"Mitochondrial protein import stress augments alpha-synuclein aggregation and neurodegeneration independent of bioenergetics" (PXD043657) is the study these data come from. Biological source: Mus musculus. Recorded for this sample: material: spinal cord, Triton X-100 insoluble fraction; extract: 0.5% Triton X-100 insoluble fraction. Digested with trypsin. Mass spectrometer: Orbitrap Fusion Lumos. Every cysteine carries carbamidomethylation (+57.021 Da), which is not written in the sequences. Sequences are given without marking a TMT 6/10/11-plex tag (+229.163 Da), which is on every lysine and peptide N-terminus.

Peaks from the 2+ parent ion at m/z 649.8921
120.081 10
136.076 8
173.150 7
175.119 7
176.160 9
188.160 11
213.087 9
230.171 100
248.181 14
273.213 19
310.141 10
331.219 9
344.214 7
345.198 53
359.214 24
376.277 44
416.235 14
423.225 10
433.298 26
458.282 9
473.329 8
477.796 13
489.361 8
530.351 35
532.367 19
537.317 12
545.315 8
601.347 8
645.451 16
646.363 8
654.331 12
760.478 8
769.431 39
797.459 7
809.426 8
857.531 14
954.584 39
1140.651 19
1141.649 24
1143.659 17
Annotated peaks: y1 +K at 376.277; y2 +G at 433.298; y3 +V at 532.367; y4 +I at 645.451; y5 +D at 760.478; y6 +P at 857.531; y7 +P at 954.584; y7++ at 477.796; b1 +N(deam) at 345.198; b4 +PPD at 654.331; int. PPD at 310.141; int. PPDI at 423.225; intact tag at 230.171
ID: N(deam)PPDIVGK
How sure: high, 99%
Next best: -
Mods: deamidation on N1 | Protein: Myelin protein P0 (Mpz, P27573) | Residues: 131-138 | Measured neutral mass: 1297.770 Da | Order not shown by the fragments: none